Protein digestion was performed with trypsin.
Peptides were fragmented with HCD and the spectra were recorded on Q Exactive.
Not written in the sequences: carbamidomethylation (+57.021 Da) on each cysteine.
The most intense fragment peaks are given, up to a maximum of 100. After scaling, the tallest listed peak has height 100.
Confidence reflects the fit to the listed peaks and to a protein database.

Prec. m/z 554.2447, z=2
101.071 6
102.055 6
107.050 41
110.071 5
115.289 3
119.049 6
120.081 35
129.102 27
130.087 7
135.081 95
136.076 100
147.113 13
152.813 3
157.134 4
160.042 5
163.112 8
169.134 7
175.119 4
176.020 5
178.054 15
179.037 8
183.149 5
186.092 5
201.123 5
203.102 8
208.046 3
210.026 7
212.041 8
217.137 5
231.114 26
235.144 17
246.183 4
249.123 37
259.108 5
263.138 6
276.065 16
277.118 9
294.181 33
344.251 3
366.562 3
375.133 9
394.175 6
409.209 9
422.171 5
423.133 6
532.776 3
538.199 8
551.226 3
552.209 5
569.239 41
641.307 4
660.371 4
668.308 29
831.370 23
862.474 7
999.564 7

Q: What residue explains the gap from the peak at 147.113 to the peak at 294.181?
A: Gap: 147.068 | Match: phenylalanine (F) | Residue mass: 147.068

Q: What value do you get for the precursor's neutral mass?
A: Evaluating 2 × (m/z − 1.00728) gives 1106.475 Da.

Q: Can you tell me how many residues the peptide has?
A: The peptide is 8 residues long.

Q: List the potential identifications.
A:
- EFYVCDFK (0.99)

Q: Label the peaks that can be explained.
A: y1 147.113, y2 294.181, y3 409.209, y4 569.239, y5 668.308, y6 831.370, b2 277.118, y1-18 129.102, y1-17 130.087, y4-18 551.226, y4-17 552.209, b2-18 259.108, b3-18 422.171, a1 102.055, a2 249.123, int(YV-28) 235.144, int(YV) 263.138, int(CD) 276.065, int(VCD) 375.133, int(CDF) 423.133, int(YVCD) 538.199, immonium F 120.081, immonium Y 136.076

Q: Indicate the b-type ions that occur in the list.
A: b2.

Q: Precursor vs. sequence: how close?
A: With a calculated m/z of 554.2444, the error comes to +0.5 ppm.

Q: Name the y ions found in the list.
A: y1, y2, y3, y4, y5 and y6.

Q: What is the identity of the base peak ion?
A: mz=136.076; ion=immonium Y; description=the immonium ion of tyrosine